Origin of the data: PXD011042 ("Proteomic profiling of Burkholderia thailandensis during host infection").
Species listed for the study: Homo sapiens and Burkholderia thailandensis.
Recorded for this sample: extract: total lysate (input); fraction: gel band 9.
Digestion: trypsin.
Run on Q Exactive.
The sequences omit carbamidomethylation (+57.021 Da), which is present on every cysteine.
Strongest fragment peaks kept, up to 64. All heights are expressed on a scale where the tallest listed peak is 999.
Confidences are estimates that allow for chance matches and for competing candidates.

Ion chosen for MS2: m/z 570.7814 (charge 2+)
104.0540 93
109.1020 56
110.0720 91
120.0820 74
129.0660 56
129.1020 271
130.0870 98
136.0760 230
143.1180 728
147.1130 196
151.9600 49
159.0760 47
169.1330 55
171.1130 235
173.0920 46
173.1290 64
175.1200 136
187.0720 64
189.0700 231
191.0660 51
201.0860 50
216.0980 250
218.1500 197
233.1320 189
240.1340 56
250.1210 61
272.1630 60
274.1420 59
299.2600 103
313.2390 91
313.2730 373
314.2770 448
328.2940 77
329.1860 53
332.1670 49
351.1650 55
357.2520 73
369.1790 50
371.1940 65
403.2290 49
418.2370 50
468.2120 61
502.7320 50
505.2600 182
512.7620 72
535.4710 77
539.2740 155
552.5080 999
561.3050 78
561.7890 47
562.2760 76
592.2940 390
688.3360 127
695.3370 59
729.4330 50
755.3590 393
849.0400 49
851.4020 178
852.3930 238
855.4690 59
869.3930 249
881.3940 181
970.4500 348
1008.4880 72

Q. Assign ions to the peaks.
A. 147.11 y(1) | 218.15 y(2) | 505.26 y(5) | 592.29 y(6) | 755.36 y(7) | 869.39 y(8) | 970.45 y(9) | 171.11 b(2) | 272.16 b(3) | 129.10 y(1)-H2O | 130.09 y(1)-NH3 | 329.19 y(3)-H2O | 369.18 b(4)-NH3 | 143.12 a(2) | 136.08 imm Y

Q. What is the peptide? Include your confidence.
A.
1. GITNYSSAEAK (confidence 0.99)